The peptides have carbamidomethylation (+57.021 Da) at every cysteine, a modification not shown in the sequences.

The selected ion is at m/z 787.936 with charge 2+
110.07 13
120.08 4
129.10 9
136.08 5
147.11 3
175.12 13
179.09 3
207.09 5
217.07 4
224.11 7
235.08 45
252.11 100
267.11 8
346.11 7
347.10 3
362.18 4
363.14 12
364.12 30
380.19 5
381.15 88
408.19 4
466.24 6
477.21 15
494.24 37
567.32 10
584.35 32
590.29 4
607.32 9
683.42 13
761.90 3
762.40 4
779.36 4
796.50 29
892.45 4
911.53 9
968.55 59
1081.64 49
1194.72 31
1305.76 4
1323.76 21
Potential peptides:
  NHEIIGDIVPLAQR 99%
Formula: C69H115N21O21 | Theoretical neutral mass: 1573.8576 Da | Backbone bonds with an ion: 9 of 13 | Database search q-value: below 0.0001 | Protein's organism: Aliivibrio salmonicida | Measured neutral mass: 1573.857 Da
Matched peaks: 110.07 is Imm-H, 175.12 is y1, 224.11 is a2, 235.08 is b2-17, 252.11 is b2, 267.11 is int. HE, 362.18 is int. HEI-18, 363.14 is b3-18, 364.12 is b3-17, 380.19 is int. HEI, 381.15 is b3, 466.24 is a4, 477.21 is b4-17, 494.24 is b4, 567.32 is y5-17, 584.35 is y5, 590.29 is b5-17, 607.32 is b5, 683.42 is y6, 779.36 is b7, 796.50 is y7, 892.45 is b8, 911.53 is y8, 968.55 is y9, 1081.64 is y10, 1194.72 is y11, 1305.76 is y12-18, 1323.76 is y12

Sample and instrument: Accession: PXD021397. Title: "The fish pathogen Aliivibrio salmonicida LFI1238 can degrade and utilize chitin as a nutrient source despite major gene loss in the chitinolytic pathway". The biological source of the sample is Aliivibrio salmonicida LFI1238. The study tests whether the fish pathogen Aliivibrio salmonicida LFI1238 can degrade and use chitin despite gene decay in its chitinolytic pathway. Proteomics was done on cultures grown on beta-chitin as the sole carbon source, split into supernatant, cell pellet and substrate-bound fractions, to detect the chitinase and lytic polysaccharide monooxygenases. Conditions of this sample: strain: LFI1238; medium: minimal medium with 1% beta-chitin as sole carbon source; time: mid-exponential phase. Cleaved with trypsin. Spectra from Q Exactive, fragmentation method HCD.